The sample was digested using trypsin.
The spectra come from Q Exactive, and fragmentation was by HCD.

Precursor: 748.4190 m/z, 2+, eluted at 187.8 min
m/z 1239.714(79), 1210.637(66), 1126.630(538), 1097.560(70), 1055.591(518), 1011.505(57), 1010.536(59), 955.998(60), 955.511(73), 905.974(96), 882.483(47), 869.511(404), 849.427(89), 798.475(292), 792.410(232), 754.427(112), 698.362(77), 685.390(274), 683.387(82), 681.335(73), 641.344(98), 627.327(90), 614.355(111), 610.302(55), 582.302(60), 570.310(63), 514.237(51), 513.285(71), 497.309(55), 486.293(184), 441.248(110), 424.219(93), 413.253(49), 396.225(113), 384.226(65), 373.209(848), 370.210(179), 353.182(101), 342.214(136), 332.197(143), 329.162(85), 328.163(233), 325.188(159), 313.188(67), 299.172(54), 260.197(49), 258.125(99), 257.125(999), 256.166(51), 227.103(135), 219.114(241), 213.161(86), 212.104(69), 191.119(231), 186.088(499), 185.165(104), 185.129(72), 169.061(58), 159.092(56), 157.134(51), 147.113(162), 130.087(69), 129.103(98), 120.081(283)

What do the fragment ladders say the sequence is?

Charge 2+ and m/z 748.4190 put the neutral mass of the precursor at 1494.823 Da.

y series, reading in from the C-terminus, initial value water plus a proton (19.018):
y1 147.113: +128.095 = K
y3 373.209: +226.096 = a gap that could be E + P
y4 486.293: +113.084 = L/I
y5 614.355: +128.062 = Q
y6 685.390: +71.035 = A
y7 798.475: +113.085 = L/I
y8 869.511: +71.036 = A
y9 1055.591: +186.080 = W
y10 1126.630: +71.039 = A
y11 1239.714: +113.084 = L/I
Last y ion to MH+: 256.12 = maybe Q + Q

b ions, from the N-terminus, starting at a proton (1.007):
b2 186.088: +185.081 = a gap that could be A + N, or G + Q
b3 257.125: +71.037 = A
b4 370.210: +113.085 = L/I
b5 441.248: +71.038 = A
b6 627.327: +186.079 = W
b7 698.362: +71.035 = A
b9 882.483: +184.121 = a gap that could be A + L/I
b10 1010.536: +128.053 = Q

Sequence with mass gaps: [gap 185.081]ALAWALAQL[gap 226.096]K. L stands for leucine or isoleucine, which have the same mass.

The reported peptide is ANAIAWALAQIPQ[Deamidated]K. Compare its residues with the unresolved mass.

The gap of 185.081 is AN, calculated 185.080.
The gap of 226.096 is PQ[Deamidated], calculated 226.095.
Its calculated mass is 1494.819 Da, and the precursor gives 1494.823.

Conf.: 98%
Interpreted peaks:
mz,ion
129.103,y1-18
130.087,y1-17
147.113,y1
157.134,internal-AI-28
159.092,imm. W
169.061,b2-17
185.129,internal-AI
186.088,b2
227.103,internal-PQ[Deamidated]
256.166,internal-AIA
257.125,b3
258.125,internal-AW
299.172,internal-NAI
313.188,internal-LAQ
329.162,internal-AWA
342.214,a4
353.182,b4-17
370.210,b4
373.209,y3
384.226,internal-ALAQ
413.253,a5
424.219,b5-17
441.248,b5
486.293,y4
610.302,b6-17
614.355,y5
627.327,b6
681.335,b7-17
685.390,y6
698.362,b7
798.475,y7
869.511,y8
882.483,b9
1010.536,b10
1055.591,y9
1126.630,y10
1239.714,y11